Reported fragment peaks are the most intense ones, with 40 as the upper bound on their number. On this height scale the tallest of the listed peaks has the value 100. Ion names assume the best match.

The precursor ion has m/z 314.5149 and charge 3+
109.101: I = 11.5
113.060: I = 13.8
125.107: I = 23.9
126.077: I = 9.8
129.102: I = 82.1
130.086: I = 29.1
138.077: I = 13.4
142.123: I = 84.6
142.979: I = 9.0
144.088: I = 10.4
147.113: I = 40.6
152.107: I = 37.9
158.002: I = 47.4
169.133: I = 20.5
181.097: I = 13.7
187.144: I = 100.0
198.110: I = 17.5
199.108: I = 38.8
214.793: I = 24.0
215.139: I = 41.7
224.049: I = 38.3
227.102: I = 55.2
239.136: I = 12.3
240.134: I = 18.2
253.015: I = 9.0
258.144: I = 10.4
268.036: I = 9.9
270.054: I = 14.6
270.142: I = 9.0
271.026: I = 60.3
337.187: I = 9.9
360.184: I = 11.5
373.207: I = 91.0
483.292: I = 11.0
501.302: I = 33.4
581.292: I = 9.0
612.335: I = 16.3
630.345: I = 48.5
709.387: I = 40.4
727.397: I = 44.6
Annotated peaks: y1 +K (147.113) | y3 +PE (373.207) | y4 +K (501.302) | y5 +E (630.345) | y6 +P (727.397) | b2 +LT (215.139) | y1-H2O (129.102) | y1-NH3 (130.086) | y2-H2O (258.144) | y4-H2O (483.292) | y5-H2O (612.335) | y6-H2O (709.387) | a2 (187.144) | internal TP-H2O (181.097) | internal TP (199.108) | internal PE (227.102) | internal PEKPE (581.292)
Possible identities:
- LTPEKPEK (confidence 0.99)
Formula: C42H72N10O14 | Theoretical neutral mass: 940.5229 Da | Explained intensity: 58% | Bond coverage: 5 of 7 | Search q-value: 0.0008 | Protein match: Small ribosomal subunit protein bS6 (rpsF, P73636)

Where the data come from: The sample was taken from Synechocystis sp. PCC 6803. The study combined ribosome profiling and deep proteomics to identify nested genes in the cyanobacterium Synechocystis sp. PCC 6803. FLAG-tagged proteins, including nested-gene products and their host-gene products, with sfGFP-FLAG as control, were expressed from a rhamnose-inducible plasmid and subjected to anti-FLAG co-immunoprecipitation in triplicate. Sample conditions: strain: PCC 6803 wild type; material: cells; genotype: wild type carrying rhamnose-inducible FLAG-tagged protein plasmid; medium: CD medium, high-density cultivation; time: 24 h after rhamnose induction; extract: anti-FLAG co-immunoprecipitation eluate. Digestion of the proteins employed trypsin. Recorded on Q Exactive HF. The peak lists were processed by MaxQuant, which moves fragments of known charge to their 1+ m/z.